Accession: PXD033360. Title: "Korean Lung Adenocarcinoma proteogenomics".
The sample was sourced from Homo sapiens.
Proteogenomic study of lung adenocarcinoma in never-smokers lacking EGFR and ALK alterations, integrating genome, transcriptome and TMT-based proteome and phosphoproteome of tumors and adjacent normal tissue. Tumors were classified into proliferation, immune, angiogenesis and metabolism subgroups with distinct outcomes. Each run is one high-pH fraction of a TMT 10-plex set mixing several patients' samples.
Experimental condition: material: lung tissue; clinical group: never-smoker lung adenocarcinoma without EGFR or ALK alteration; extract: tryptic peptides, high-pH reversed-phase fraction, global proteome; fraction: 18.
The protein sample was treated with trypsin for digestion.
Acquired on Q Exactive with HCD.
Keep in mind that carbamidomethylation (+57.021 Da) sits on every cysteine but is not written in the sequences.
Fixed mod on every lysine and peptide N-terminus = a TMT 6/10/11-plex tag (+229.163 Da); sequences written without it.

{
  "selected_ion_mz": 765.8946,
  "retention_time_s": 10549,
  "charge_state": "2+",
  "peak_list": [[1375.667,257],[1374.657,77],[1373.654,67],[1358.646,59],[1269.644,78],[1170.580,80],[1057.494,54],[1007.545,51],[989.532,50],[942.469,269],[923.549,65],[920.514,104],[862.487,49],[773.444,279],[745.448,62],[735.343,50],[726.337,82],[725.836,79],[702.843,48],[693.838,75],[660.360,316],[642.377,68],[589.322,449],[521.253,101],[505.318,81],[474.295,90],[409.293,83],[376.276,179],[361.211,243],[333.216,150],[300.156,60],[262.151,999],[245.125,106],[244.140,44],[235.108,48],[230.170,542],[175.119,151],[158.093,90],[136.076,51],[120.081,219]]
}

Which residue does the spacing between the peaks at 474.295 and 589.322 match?
gap=115.027; residue=aspartate (D); residue mass=115.027

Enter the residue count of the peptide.
11 residues long.

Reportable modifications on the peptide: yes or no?
Modifications to report: none.

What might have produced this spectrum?
MIDALFSFDSR [99%]

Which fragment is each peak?
120.081: imm. F
158.093: y1-17
175.119: y1
230.170: tag ion
235.108: int. FS
244.140: y2-18
245.125: y2-17
262.151: y2
300.156: int. IDA
333.216: a1
361.211: b1
474.295: b2
589.322: b3
660.360: b4
745.448: a5
773.444: b5
920.514: b6
942.469: y8
989.532: b7-18
1007.545: b7
1057.494: y9
1170.580: y10
1269.644: b9

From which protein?
Matrix-remodeling-associated protein 5 (MXRA5, Q9NR99), residues 2187 to 2197.

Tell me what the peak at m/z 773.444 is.
That's b5 at m/z 773.444, in other words the first 5 residues (MIDAL), charge 1+.

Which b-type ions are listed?
b1, b2, b3, b4, b5, b6, b7 and b9.

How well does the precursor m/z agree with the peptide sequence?
Calculation gives m/z 765.8948, hence an error of -0.3 ppm.